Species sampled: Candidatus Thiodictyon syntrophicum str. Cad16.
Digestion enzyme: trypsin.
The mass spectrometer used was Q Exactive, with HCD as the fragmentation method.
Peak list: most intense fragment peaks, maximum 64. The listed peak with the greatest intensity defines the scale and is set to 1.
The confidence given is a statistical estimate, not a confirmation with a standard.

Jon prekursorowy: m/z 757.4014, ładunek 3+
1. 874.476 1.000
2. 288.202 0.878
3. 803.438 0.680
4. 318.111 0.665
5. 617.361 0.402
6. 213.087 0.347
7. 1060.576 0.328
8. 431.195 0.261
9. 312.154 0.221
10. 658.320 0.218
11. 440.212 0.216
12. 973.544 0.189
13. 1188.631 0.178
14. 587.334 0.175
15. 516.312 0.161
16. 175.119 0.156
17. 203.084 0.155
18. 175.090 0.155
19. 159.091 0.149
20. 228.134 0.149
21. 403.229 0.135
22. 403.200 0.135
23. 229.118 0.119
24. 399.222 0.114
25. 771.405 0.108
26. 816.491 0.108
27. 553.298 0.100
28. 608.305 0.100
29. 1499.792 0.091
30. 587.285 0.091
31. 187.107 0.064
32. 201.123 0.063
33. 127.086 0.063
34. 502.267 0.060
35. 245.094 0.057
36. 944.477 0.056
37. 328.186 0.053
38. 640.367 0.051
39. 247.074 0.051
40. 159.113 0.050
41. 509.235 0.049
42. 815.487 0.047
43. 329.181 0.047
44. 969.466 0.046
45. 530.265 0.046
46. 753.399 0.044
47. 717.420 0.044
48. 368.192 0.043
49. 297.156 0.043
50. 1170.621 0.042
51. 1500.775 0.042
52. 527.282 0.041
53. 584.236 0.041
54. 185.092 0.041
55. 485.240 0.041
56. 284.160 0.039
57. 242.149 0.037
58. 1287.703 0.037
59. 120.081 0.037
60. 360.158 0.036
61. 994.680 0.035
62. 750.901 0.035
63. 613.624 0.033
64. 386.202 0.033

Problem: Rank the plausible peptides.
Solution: AMDLVGALPDVQSVAWTLDLR, probability 99%

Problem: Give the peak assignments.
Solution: 159.091 -> imm W; 159.113 -> int SV-CO; 175.090 -> a2; 175.119 -> y1; 185.092 -> int PD-CO; 187.107 -> int SV; 201.123 -> int DL-CO; 203.084 -> b2; 213.087 -> int PD; 228.134 -> int VQ; 229.118 -> int DL; 242.149 -> int GAL; 247.074 -> int MD; 288.202 -> y2; 312.154 -> int PDV; 318.111 -> b3; 328.186 -> int DLV; 360.158 -> int MDL; 386.202 -> y3-NH3; 403.200 -> a4; 403.229 -> y3; 431.195 -> b4; 440.212 -> int PDVQ; 502.267 -> a5; 516.312 -> y4; 530.265 -> b5; 587.285 -> b6; 617.361 -> y5; 658.320 -> b7; 753.399 -> b8-H2O; 771.405 -> b8; 803.438 -> y6; 874.476 -> y7; 973.544 -> y8; 1060.576 -> y9; 1170.621 -> y10-H2O; 1188.631 -> y10; 1287.703 -> y11; 1499.792 -> y13

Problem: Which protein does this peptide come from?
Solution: Uncharacterized protein (THSYN_12990, A0A2K8UGP5), residues 88 to 108.

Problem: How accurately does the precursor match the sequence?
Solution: The calculated m/z equals 757.3998; accordingly, the error equals +2.1 ppm.

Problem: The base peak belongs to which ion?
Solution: The ion y7 gives the peak at m/z 874.476; it corresponds to the last 7 residues (AWTLDLR), charge 1+.